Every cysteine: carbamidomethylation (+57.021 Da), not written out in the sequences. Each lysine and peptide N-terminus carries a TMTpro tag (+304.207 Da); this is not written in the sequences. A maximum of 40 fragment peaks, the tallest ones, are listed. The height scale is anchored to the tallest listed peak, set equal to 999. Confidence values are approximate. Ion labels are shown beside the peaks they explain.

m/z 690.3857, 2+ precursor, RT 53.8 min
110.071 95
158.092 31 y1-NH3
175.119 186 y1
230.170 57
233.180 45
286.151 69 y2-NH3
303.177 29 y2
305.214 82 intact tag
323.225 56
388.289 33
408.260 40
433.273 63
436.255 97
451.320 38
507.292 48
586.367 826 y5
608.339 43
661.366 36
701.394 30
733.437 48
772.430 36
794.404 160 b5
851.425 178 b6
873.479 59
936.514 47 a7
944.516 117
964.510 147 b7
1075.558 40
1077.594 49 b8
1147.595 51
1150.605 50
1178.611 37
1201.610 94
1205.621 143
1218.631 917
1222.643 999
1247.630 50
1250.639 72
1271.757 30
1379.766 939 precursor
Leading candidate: SPASM(+15.99)GIIQR [0.99]
Mods: oxidation on M5
Formula: C52[13C]7H103N15[15N]2O18S
Mass error: +0.4 ppm
Explained intensity: 44%
Measured neutral mass: 1378.757 Da

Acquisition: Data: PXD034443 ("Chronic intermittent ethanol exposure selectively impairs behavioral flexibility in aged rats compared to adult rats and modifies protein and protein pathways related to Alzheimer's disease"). Sample species: Rattus norvegicus. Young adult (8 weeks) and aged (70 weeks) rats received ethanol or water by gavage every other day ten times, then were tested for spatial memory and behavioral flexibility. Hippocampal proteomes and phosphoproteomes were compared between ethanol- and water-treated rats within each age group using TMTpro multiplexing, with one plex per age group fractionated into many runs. Sample conditions: material: hippocampus; time: aged (70 weeks old at start); tmt mix: ethanol gavage and water gavage rats; fraction: 1. The peptides result from digestion with trypsin. Recorded on Q Exactive HF.